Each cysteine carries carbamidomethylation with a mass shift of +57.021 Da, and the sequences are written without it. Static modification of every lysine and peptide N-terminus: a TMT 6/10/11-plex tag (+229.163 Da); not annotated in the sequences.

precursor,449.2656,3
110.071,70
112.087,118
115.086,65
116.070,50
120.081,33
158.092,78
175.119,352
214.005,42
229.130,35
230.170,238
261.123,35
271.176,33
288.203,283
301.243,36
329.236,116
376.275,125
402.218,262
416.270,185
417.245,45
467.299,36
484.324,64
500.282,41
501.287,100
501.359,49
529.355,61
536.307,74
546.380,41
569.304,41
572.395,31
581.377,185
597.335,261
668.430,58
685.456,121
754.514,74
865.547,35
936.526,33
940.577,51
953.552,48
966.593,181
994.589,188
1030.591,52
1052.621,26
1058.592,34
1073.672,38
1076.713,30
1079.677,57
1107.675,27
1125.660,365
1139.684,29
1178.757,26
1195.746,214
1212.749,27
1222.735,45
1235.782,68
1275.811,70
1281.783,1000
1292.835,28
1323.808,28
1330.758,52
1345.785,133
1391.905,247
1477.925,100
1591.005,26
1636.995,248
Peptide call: VSIRPM(+15.99)ELR
Confidence: 99%
Modified residues: oxidation on M6
Calculated monoisotopic mass: 1344.7750 Da
Matched intensity: 37%
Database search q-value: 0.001
Species: Homo sapiens
Measured neutral mass: 1344.775 Da
Interpreted peaks: Imm-R-NH3 112.087, y1-NH3 158.092, y1 175.119, whole tag 230.170, y2-NH3 271.176, y2 288.203, a1 301.243, b1 329.236, b2 416.270, y3 417.245, y4-CH4SO 500.282, a3 501.359, b3 529.355, y5-CH4SO 597.335, b4-NH3 668.430, b4 685.456, b6-CH4SO 865.547, y8-CH4SO 953.552, b7-CH4SO 994.589, a7 1030.591, b7 1058.592, b8-CH4SO 1107.675, prec 1345.785

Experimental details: Origin (species): Homo sapiens. Sample conditions: material: esophageal biopsy; multiplexed: Barrett's esophagus, paired adjacent normal and non-Barrett's control biopsies. Peptides were produced with trypsin as the protease. The mass spectrometer used for acquisition was Q Exactive HF-X. The software merged each recognised isotope cluster into one peak at charge 1.